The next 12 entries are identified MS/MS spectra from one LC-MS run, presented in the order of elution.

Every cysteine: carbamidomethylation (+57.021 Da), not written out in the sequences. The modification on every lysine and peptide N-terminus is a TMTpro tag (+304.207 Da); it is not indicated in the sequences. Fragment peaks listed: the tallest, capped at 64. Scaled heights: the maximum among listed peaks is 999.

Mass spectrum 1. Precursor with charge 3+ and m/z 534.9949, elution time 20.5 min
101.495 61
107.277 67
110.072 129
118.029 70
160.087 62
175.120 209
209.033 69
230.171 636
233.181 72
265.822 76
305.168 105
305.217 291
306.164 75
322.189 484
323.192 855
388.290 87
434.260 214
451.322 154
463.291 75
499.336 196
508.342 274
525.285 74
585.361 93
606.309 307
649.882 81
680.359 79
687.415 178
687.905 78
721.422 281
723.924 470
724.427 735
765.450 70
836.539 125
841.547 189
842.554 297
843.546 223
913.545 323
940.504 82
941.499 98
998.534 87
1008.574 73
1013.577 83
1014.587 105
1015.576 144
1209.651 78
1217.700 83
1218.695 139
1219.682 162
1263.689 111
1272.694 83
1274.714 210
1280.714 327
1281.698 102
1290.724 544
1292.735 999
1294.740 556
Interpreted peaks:
451.322	y1
508.342	y2
499.336	y4(2+)
585.361	y6(2+)
434.260	b1
606.309	b3
463.291	a2
305.217	whole tag
First choice: EGDGKGK
Match probability: 90%
Modifications: only the fixed ones
Chemical formula: C51[13C]21H122N12[15N]6O21
Order not fixed by the main ion series: G2-D3, G4-K5

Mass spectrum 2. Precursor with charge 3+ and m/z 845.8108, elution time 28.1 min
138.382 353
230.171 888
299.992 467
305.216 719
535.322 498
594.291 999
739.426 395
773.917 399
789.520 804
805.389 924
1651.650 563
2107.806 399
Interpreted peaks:
789.520	y4
594.291	b2
805.389	b4
773.917	b8(2+)
305.216	whole tag
First choice: ECPNPKPDEAPLQK
Match probability: 90%
Modifications: only the fixed ones
Chemical formula: C93[13C]21H186N22[15N]6O33S
Order not fixed by the main ion series: E1-C2, P3-N4, P5-D8, E9-A10, P11-K14

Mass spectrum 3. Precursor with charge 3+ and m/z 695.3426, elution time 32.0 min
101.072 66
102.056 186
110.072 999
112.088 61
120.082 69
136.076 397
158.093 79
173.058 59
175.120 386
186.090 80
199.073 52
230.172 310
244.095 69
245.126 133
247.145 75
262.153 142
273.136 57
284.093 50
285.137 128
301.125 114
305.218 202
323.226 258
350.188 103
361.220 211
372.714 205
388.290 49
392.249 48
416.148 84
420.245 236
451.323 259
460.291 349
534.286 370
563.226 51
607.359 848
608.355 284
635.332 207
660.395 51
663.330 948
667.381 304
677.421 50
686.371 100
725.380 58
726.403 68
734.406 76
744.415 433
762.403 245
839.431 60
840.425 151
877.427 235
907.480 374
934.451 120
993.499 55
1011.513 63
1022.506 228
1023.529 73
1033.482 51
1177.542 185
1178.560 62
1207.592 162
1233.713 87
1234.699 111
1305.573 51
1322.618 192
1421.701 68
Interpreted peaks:
175.120	y1
262.153	y2
361.220	y3
460.291	y4
607.359	y5
744.415	y6
372.714	y6(2+)
907.480	y7
1022.506	y8
1207.592	y10
1322.618	y11
1421.701	y12
420.245	b1
534.286	b2
663.330	b3
762.403	b4
877.427	b5
934.451	b6
1177.542	b8
158.093	y1-NH3
245.126	y2-NH3
726.403	y6-H2O
392.249	a1
635.332	a3
734.406	a4
173.058	int DG
186.090	int GQ
244.095	int NE
247.145	int FV
285.137	int HF
563.226	int DYHF
101.072	imm Q
102.056	imm E
110.072	imm H
112.088	imm R-NH3
120.082	imm F
136.076	imm Y
305.218	whole tag
First choice: DNEVDGQDYHFVVSR
Match probability: 99%
Modifications: only the fixed ones
Chemical formula: C84[13C]7H135N23[15N]2O31
Order not fixed by the main ion series: none

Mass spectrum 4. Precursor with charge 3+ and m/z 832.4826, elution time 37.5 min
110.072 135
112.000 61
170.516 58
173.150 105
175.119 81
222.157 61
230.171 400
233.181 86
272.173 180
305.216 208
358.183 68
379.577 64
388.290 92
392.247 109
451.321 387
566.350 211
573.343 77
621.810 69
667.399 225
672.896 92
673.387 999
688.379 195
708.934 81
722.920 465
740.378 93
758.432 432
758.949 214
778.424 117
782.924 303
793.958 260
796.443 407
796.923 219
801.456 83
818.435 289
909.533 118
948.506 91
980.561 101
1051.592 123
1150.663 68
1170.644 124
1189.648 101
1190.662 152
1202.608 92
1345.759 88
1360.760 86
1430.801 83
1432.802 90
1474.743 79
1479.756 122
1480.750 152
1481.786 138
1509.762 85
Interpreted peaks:
451.321	y1
566.350	y2
667.399	y3
796.443	y4
909.533	y5
980.561	y6
1051.592	y7
1150.663	y8
1345.759	b7
673.387	b7(2+)
722.920	b8(2+)
758.432	b9(2+)
793.958	b10(2+)
778.424	y4-H2O
305.216	whole tag
First choice: GKFTTSDVAAIETDK
Match probability: 99%
Modifications: only the fixed ones
Chemical formula: C92[13C]21H186N20[15N]6O35
Order not fixed by the main ion series: G1-D7

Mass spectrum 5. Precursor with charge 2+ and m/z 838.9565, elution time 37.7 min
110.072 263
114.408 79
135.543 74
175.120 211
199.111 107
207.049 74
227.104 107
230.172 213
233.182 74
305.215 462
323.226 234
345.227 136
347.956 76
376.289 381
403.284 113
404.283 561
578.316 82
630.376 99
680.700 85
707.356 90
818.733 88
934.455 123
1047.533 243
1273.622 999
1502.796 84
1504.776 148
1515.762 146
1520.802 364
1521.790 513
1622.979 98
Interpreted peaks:
175.120	y1
345.227	y3
934.455	y8
1047.533	y9
1273.622	y11
404.283	b1
630.376	b3
1502.796	b11
376.289	a1
199.111	int PE-CO
227.104	int PE
305.215	whole tag
First choice: VPELATCQELGR
Match probability: 90%
Modifications: only the fixed ones
Chemical formula: C65[13C]7H122N18[15N]2O23S
Order not fixed by the main ion series: P2-E3, A5-E9, L10-G11

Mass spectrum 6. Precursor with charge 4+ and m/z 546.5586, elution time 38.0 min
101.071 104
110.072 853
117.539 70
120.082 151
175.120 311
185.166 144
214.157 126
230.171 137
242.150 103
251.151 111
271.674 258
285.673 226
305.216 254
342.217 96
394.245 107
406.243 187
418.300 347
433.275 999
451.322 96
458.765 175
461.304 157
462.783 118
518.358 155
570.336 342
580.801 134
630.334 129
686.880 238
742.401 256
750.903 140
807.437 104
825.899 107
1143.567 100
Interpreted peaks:
175.120	y1
394.245	y6(2+)
458.765	y7(2+)
580.801	y9(2+)
630.334	y10(2+)
686.880	y11(2+)
750.903	y12(2+)
807.437	y13(2+)
433.275	b1
570.336	b2
285.673	b2(2+)
342.217	b3(2+)
406.243	b4(2+)
462.783	b5(2+)
1143.567	y9-NH3
742.401	y12-NH3(2+)
214.157	int LQ-CO
242.150	int LQ
251.151	int HL
101.071	imm Q
110.072	imm H
305.216	whole tag
First choice: QHLQLVEDETELLRR
Match probability: 99%
Modifications: only the fixed ones
Chemical formula: C88[13C]7H160N26[15N]2O30
Order not fixed by the main ion series: E7-D8, T10-R14

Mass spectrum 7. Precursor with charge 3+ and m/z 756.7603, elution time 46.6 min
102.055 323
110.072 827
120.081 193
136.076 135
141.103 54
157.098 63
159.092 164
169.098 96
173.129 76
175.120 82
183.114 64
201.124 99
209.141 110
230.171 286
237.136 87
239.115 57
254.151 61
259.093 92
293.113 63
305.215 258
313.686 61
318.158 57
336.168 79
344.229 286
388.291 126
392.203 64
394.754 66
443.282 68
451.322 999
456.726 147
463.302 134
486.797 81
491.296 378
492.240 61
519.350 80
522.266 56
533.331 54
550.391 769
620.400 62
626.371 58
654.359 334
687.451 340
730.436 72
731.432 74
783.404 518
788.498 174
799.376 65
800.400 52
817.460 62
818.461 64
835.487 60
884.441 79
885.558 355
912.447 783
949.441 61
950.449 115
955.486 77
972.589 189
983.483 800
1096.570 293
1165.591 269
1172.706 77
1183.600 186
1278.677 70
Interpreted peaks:
451.322	y1
550.391	y2
687.451	y3
344.229	y3(2+)
788.498	y4
394.754	y4(2+)
885.558	y5
443.282	y5(2+)
972.589	y6
486.797	y6(2+)
1172.706	y8
491.296	b1
654.359	b2
783.404	b3
912.447	b4
983.483	b5
1096.570	b6
1183.600	b7
1165.591	b7-H2O
1278.677	b8-H2O
463.302	a1
626.371	a2
955.486	a5
173.129	int LS-CO
183.114	int LS-H2O
201.124	int LS
209.141	int HV-CO
237.136	int HV
239.115	int TH
259.093	int EE
293.113	int YE
318.158	int PTH-H2O
336.168	int PTH
102.055	imm E
110.072	imm H
136.076	imm Y
159.092	imm W
305.215	whole tag
First choice: WYEEALSISPTHVK
Match probability: 99%
Modifications: only the fixed ones
Chemical formula: C93[13C]14H164N20[15N]4O29
Order not fixed by the main ion series: none

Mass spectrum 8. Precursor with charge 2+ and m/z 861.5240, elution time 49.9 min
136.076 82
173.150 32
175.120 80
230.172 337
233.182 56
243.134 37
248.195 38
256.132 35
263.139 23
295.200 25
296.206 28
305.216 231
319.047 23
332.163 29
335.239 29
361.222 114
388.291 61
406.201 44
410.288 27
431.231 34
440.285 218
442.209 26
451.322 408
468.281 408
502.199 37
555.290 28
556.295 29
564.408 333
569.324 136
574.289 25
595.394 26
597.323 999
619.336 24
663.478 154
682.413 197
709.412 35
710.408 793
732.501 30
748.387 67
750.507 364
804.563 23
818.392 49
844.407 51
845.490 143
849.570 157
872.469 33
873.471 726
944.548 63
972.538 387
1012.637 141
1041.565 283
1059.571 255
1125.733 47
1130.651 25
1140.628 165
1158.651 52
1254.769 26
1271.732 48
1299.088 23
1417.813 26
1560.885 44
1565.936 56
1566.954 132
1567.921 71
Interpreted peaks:
451.322	y1
564.408	y2
663.478	y3
750.507	y4
849.570	y5
1012.637	y6
1125.733	y7
1254.769	y8
468.281	b1
597.323	b2
710.408	b3
873.471	b4
972.538	b5
1059.571	b6
1158.651	b7
1271.732	b8
732.501	y4-H2O
1041.565	b6-H2O
1140.628	b7-H2O
440.285	a1
569.324	a2
682.413	a3
944.548	a5
1130.651	a7
243.134	int EI
263.139	int YV
406.201	int EIY
136.076	imm Y
305.216	whole tag
First choice: YEIYVSVLK
Match probability: 99%
Modifications: only the fixed ones
Chemical formula: C70[13C]14H134N12[15N]4O21
Order not fixed by the main ion series: none

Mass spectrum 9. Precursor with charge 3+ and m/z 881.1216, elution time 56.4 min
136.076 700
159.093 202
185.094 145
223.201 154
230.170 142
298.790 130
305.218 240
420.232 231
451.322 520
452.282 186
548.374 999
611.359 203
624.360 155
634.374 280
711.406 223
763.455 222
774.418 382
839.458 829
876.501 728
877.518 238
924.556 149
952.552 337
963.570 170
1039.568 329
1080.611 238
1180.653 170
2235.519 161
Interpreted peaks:
451.322	y1
611.359	y2
774.418	y3
634.374	b3
876.501	b5
1039.568	b6
136.076	imm Y
159.093	imm W
305.218	whole tag
First choice: EVTLEYVPSPDFWYCK
Match probability: 90%
Modifications: only the fixed ones
Chemical formula: C112[13C]14H183N21[15N]4O34S
Order not fixed by the main ion series: E1-T3, L4-E5, V7-W13

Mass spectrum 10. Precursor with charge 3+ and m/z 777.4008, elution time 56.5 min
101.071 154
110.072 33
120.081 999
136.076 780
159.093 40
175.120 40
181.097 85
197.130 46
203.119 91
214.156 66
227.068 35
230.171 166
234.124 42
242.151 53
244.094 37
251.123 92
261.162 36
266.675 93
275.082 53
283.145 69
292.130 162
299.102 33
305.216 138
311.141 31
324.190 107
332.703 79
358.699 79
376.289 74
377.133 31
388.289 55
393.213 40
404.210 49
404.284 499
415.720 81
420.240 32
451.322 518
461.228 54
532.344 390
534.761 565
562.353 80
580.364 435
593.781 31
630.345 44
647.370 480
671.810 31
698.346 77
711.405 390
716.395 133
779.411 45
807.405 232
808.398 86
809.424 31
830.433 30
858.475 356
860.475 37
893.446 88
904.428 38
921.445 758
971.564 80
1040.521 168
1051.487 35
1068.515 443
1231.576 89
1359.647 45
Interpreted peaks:
451.322	y1
580.364	y2
711.405	y3
858.475	y4
971.564	y5
404.284	b1
532.344	b2
647.370	b3
807.405	b4
921.445	b5
1068.515	b6
1231.576	b7
1359.647	b8
562.353	y2-H2O
630.345	b3-NH3
1051.487	b6-NH3
376.289	a1
779.411	a4
893.446	a5
1040.521	a6
214.156	int QI-CO
242.151	int QI
244.094	int QD
261.162	int IF
275.082	int CN
283.145	int FY-CO
292.130	int YQ
311.141	int FY
101.071	imm Q
120.081	imm F
136.076	imm Y
305.216	whole tag
First choice: VQDCNFYQIFMEK
Match probability: 99%
Modifications: only the fixed ones
Chemical formula: C93[13C]14H162N20[15N]4O29S2
Order not fixed by the main ion series: none

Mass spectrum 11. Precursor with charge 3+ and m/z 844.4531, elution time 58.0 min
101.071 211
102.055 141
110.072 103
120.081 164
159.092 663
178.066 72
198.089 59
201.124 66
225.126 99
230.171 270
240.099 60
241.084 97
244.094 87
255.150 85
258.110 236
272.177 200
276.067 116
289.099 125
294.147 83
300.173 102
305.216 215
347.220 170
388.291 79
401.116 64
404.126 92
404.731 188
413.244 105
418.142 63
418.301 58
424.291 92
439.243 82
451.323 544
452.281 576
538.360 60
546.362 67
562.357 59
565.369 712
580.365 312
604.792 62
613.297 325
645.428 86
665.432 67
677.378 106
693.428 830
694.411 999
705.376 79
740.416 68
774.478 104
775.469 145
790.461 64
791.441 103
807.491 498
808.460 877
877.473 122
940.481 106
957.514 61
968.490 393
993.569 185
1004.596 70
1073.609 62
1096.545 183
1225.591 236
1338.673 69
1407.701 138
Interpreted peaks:
451.323	y1
580.365	y2
694.411	y3
807.491	y4
993.569	y5
452.281	b1
565.369	b2
693.428	b3
808.460	b4
968.490	b5
1096.545	b6
1225.591	b7
1338.673	b8
562.357	y2-H2O
677.378	y3-NH3
790.461	y4-NH3
1407.701	b9-H2O
424.291	a1
665.432	a3
201.124	int LS
240.099	int QE-H2O
244.094	int QD
258.110	int QE
272.177	int LW-CO
276.067	int DC
289.099	int CQ
300.173	int LW
404.126	int QDC
418.142	int CQE
101.071	imm Q
102.055	imm E
120.081	imm F
159.092	imm W
305.216	whole tag
First choice: FLQDCQELSLWINEK
Match probability: 90%
Modifications: only the fixed ones
Chemical formula: C102[13C]14H181N23[15N]4O33S
Order not fixed by the main ion series: S9-L10

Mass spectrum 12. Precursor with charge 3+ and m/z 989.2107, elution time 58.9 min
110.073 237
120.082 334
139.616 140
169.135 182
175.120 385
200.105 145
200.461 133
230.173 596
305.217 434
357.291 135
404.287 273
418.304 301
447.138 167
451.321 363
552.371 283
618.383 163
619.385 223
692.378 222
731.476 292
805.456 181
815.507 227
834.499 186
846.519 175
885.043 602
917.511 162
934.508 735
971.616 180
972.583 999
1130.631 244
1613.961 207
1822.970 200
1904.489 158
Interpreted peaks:
451.321	y1
552.371	y2
846.519	y4
418.304	b1
692.378	b4
805.456	b5
934.508	b6
1130.631	b8
120.082	imm F
305.217	whole tag
First choice: IGCGIEPVSFDVQTAQIFFTK
Match probability: 90%
Modifications: only the fixed ones
Chemical formula: C124[13C]14H215N27[15N]4O38S
Order not fixed by the main ion series: G2-G4, P7-V8, S9-I17

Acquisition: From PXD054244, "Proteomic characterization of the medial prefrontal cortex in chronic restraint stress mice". Derived from Mus musculus. The sample: material: medial prefrontal cortex. Peptides were produced with trypsin as the protease. Measured on Orbitrap Fusion Lumos.